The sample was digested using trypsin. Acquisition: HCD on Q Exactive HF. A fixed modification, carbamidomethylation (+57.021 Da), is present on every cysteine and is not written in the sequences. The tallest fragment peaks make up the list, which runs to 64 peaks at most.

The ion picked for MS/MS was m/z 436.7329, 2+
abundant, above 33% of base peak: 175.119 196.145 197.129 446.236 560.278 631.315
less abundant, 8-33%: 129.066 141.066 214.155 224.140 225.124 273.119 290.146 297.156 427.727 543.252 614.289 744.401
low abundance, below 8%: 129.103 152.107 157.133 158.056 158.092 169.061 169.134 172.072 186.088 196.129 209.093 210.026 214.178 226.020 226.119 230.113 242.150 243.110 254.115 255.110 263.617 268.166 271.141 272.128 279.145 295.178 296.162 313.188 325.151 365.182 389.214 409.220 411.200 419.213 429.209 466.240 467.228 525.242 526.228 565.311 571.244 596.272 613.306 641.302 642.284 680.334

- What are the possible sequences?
  QLANGVDR
Estimated probability: 99%
Runners-up: none in contention

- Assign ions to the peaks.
  y1-NH3 = 158.092, internal-NG = 172.072, y1 = 175.119, internal-AN = 186.088, a2 = 214.155, b2-H2O = 224.140, b2-NH3 = 225.124, b2 = 242.150, internal-ANG = 243.110, internal-NGV = 271.141, y5-NH3++ = 272.128, y2-NH3 = 273.119, y2 = 290.146, b3-H2O = 295.178, b3-NH3 = 296.162, b3 = 313.188, y3 = 389.214, b4-H2O = 409.220, precursor-H2O++ = 427.727, y4-NH3 = 429.209, y4 = 446.236, b5-H2O = 466.240, b5-NH3 = 467.228, y5-NH3 = 543.252, y5 = 560.278, b6-H2O = 565.311, y6-H2O = 613.306, y6-NH3 = 614.289, y6 = 631.315, b7-H2O = 680.334, y7 = 744.401

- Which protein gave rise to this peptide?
  Complement C3 (C3, P01024), residues 1420 to 1427.

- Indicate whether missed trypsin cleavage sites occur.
  No missed sites.

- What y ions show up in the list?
  y1, y2, y3, y4, y5, y6 and y7.

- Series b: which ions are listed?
  b2 and b3.